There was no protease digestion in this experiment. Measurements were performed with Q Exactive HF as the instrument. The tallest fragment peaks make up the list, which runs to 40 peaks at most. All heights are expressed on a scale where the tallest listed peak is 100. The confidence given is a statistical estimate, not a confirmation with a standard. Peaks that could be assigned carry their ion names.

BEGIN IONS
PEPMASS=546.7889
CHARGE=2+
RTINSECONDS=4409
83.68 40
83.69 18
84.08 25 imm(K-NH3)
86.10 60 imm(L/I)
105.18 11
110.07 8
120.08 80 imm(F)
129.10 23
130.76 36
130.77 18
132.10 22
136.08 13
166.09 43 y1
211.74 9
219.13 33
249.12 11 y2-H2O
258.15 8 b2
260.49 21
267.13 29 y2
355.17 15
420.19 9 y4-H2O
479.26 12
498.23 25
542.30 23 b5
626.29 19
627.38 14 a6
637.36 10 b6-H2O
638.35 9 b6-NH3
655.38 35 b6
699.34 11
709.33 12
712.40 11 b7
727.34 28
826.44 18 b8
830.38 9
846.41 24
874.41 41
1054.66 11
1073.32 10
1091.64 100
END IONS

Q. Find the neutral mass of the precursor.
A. Using (m/z − 1.00728) × 2, the mass is 1091.563 Da.

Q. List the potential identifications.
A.
1. KENGLIGNTF, probability 0.99
Probable co-eluting peptide: REPDQTFSL, 2+, precursor 546.77. Ions: y1 132.10, y2 219.13, b4 498.23, b5 626.29, b6 727.34, b7 874.41